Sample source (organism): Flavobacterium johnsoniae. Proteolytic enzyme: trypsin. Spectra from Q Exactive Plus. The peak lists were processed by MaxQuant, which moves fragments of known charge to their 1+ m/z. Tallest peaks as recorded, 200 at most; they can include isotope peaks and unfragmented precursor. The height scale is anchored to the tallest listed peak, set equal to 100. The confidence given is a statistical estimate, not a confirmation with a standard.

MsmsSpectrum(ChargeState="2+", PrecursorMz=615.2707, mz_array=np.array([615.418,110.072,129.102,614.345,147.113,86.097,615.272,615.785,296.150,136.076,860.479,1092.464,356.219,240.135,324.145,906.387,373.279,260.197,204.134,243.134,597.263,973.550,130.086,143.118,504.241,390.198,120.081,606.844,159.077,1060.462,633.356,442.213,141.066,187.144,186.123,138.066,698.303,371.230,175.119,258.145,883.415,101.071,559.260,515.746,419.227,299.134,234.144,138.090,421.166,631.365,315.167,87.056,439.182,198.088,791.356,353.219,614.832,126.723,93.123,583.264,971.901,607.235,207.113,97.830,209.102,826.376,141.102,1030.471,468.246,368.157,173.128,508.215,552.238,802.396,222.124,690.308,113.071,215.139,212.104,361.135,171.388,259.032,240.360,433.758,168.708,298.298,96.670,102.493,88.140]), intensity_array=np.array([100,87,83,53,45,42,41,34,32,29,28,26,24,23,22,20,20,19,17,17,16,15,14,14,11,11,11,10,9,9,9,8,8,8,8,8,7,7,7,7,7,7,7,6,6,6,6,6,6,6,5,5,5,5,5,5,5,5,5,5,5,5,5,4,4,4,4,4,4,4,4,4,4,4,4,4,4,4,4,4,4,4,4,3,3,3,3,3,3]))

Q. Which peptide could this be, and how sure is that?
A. HWDTWNE(cam)GK
Chance of being right: 90%

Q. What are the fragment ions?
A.
m/z 87.056: immonium N
m/z 110.072: immonium H
m/z 129.102: y1-H2O
m/z 130.086: y1-NH3
m/z 147.113: y1
m/z 186.123: y2-H2O
m/z 204.134: y2
m/z 296.150: a2
m/z 324.145: b2
m/z 390.198: y3
m/z 421.166: b3-H2O
m/z 504.241: y4
m/z 615.272: parent²⁺
m/z 690.308: y5
m/z 791.356: y6
m/z 906.387: y7
m/z 1092.464: y8